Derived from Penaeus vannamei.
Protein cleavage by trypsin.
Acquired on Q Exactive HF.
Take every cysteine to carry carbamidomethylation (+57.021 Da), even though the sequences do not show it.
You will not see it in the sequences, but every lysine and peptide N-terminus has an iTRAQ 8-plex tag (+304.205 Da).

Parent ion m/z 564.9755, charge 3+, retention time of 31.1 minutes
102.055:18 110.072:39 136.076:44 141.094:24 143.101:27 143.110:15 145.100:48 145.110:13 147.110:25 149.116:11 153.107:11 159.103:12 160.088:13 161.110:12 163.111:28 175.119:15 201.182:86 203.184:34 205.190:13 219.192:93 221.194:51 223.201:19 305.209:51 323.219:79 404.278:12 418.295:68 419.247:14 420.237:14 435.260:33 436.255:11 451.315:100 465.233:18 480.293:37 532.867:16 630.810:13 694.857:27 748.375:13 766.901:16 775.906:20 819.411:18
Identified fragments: {"451.315": "y1 +K", "420.237": "b1 +D", "748.375": "b4 +VDN", "819.411": "b5 +A", "136.076": "imm Y"}
Peptide call: DVDNAYM[+15.9949]IK (95%)
Modified residues: oxidation on M7 | Elemental formula: C60[13C]14H121N17[15N]2O23S | Calculated mass: 1691.9014 Da | Cleavages seen: 4 of 8 | Protein match: Keratin, type II cytoskeletal 2 epidermal (KRT2, P35908) | Position in protein: 288-296 | Species: Homo sapiens | Measured neutral mass: 1691.905 Da | Order not fixed by the main ion series: V2-N4, Y6-I8